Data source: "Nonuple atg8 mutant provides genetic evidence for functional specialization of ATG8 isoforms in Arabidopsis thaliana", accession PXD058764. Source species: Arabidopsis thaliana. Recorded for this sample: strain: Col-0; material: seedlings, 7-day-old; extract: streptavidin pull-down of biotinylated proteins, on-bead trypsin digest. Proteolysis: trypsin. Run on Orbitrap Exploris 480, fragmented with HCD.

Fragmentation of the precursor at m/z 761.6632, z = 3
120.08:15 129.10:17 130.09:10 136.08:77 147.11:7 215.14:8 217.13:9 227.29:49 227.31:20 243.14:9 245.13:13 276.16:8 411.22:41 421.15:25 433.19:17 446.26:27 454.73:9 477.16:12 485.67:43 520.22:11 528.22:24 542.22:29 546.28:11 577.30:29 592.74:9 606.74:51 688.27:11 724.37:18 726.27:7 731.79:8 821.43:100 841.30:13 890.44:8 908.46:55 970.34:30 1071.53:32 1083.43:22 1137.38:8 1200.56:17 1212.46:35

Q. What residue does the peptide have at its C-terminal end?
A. K = lysine.

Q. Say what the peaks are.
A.
  147.11 y1
  276.16 y2
  446.26 y4
  577.30 y5
  724.37 y6
  821.43 y7
  411.22 y7^2+
  908.46 y8
  454.73 y8^2+
  1071.53 y9
  1200.56 y10
  726.27 b6
  841.30 b7
  421.15 b7^2+
  970.34 b8
  485.67 b8^2+
  1083.43 b9
  542.22 b9^2+
  1212.46 b10
  606.74 b10^2+
  688.27 b11^2+
  731.79 b12^2+
  129.10 y1-H2O
  130.09 y1-NH3
  890.44 y8-H2O
  477.16 b8-NH3^2+
  215.14 internal EL-CO
  217.13 internal PF-CO
  243.14 internal EL
  245.13 internal PF
  433.19 internal PFMG
  546.28 internal PFMGI
  120.08 immonium F
  136.08 immonium Y

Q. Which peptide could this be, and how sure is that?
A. KDDDHDDELEYSPFMGIEK - 0.99

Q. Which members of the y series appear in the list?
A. y1, y2, y4, y5, y6, y7, y8, y9 and y10.

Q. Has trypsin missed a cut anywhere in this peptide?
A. 1 missed: after K1.

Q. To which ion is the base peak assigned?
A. The ion y7 accounts for m/z 821.43: the last 7 residues (PFMGIEK), charge 1+.